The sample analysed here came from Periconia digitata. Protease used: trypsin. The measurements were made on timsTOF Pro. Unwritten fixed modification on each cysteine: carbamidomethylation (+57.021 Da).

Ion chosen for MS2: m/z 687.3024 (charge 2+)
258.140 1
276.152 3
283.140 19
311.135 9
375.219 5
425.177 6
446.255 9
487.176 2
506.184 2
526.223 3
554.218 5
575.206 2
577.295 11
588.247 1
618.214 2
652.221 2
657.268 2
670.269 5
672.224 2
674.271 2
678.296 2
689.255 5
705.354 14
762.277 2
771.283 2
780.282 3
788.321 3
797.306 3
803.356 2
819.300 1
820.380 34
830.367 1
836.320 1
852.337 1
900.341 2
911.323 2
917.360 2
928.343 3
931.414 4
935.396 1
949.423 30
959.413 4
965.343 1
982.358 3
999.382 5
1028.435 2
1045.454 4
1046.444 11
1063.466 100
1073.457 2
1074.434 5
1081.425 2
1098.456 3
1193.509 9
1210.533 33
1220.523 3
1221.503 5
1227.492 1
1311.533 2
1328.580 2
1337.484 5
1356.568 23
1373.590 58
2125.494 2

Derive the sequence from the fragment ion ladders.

With a charge of 2+, the precursor at m/z 687.3024 amounts to 1372.590 Da as a neutral molecule.

y series, read from the C-terminus, starting from water plus a proton (19.018):
y2 276.152: +257.134 = a gap (could be A + W, or E + K, or R + T, in either order)
y3 375.219: +99.067 = V
y4 446.255: +71.036 = A
y5 577.295: +131.040 = M
y6 705.354: +128.059 = Q
y7 820.380: +115.026 = D
y8 949.423: +129.043 = E
y9 1063.466: +114.043 = N
y10 1210.533: +147.067 = F
Subtracting the last y ion from MH+: 163.06 = Y

b ladder, starting at 1.007 for a proton, read from the N-terminus:
b2 311.135: +310.128 = a gap (could be F + Y, in either order)
b3 425.177: +114.042 = N
b4 554.218: +129.041 = E
b6 797.306: +243.088 = a gap (could be D + Q, or E + N, or G + W, in either order)
b7 928.343: +131.037 = M
b8 999.382: +71.039 = A
b9 1098.456: +99.074 = V
b10 1227.492: +129.036 = E
What remains between the final b ion and the whole peptide (MH+, less water)? 128.09 = K

Peptide: YFNEDQMAVEK | calculated mass: 1372.597 Da.

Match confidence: confident, 99%
Marked peaks:
258.14,y2-H2O
276.15,y2
283.14,a2
311.14,b2
375.22,y3
425.18,b3
446.26,y4
487.18,NEDQ internal
506.18,FNED internal
526.22,a4
554.22,b4
577.30,y5
652.22,b5-NH3
678.30,p-H2O^2+
705.35,y6
780.28,b6-NH3
797.31,b6
803.36,y7-NH3
820.38,y7
911.32,b7-NH3
928.34,b7
931.41,y8-H2O
949.42,y8
982.36,b8-NH3
999.38,b8
1045.45,y9-H2O
1046.44,y9-NH3
1063.47,y9
1081.43,b9-NH3
1098.46,b9
1193.51,y10-NH3
1210.53,y10
1227.49,b10
1373.59,p